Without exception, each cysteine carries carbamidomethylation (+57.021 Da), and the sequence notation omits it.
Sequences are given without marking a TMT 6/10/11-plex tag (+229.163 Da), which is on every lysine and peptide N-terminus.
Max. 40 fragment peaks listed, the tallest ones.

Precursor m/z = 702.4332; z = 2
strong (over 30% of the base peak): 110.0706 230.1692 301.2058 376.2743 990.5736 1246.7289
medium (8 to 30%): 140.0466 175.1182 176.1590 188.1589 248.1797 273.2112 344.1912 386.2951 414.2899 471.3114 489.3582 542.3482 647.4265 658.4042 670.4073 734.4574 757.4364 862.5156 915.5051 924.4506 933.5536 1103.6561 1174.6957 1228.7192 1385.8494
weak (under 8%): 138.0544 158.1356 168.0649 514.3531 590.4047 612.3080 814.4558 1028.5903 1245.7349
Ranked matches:
#1 AIGAQSGTLK (99%)
Mods: only the fixed ones
Chemical formula: C56[13C]8H112N14[15N]2O18
Monoisotopic mass: 1402.8550 Da
Precursor error: -2.2 ppm
Intensity explained: 61%
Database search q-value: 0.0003
From protein: F5/8 type C domain-containing protein (NEMVEDRAFT_v1g105429, A7S5M9)
Location: 313-322
Observed mass: 1402.852 Da
Order taken from the database: none
Matched peaks: 230.1692 (tag ion); 301.2058 (b1); 376.2743 (y1); 990.5736 (y8); 414.2899 (b2); 273.2112 (a1); 734.4574 (y5); 1103.6561 (y9); 471.3114 (b3); 670.4073 (b5); 542.3482 (b4); 647.4265 (y4); 915.5051 (b8); 489.3582 (y2); 386.2951 (a2); 862.5156 (y6); 933.5536 (y7); 757.4364 (b6); 1028.5903 (b9); 590.4047 (y3); 514.3531 (a4); 814.4558 (b7)

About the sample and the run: Material from Nematostella vectensis was analysed. Experimental condition: material: decellularized mesoglea (extracellular matrix). The enzyme used for digestion was trypsin. Instrument = Q Exactive.